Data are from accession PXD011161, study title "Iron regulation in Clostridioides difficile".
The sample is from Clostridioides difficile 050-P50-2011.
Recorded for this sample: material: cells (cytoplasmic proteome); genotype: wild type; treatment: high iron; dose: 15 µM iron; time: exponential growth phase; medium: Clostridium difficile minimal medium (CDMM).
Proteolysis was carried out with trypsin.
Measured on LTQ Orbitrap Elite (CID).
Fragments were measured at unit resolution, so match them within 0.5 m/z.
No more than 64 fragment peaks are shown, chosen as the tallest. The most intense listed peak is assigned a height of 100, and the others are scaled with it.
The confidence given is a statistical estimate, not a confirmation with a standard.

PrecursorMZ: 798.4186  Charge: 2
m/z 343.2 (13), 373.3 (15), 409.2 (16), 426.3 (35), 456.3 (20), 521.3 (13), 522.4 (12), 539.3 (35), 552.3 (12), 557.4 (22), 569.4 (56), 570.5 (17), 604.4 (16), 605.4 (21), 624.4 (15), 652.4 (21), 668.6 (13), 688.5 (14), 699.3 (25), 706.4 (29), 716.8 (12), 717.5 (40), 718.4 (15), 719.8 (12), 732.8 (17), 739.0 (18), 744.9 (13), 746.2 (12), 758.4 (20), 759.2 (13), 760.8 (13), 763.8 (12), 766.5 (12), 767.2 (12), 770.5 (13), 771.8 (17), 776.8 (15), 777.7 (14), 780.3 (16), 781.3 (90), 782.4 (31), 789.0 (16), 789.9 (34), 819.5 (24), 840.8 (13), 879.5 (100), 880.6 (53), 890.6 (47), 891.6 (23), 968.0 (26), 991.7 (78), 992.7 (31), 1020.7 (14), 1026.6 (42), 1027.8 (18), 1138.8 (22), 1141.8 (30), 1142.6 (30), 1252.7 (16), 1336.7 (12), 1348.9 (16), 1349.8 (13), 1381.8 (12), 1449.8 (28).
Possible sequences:
#1 LTENFTALM(+15.99)DAIIK [99%]
Modifications: oxidation on M9 | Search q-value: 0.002 | From protein: Large ribosomal subunit protein uL1 (rplA, Q18CE9) | Location: 186-199 | Protein's organism: Clostridioides difficile | Residues the ladder does not order: L1-T2, L8-A11
Fragment annotation: 373.3 y3, 426.3 y4-H2O, 605.4 b5, 688.5 b6-H2O or y6-H2O, 706.4 b6 or y6, 789.9 precursor-H2O²⁺, 819.5 y7, 890.6 y8, 891.6 y8+i, 991.7 y9, 992.7 y9+i, 1138.8 y10, 1252.7 y11, 1336.7 b12, 1381.8 y12, 1449.8 b13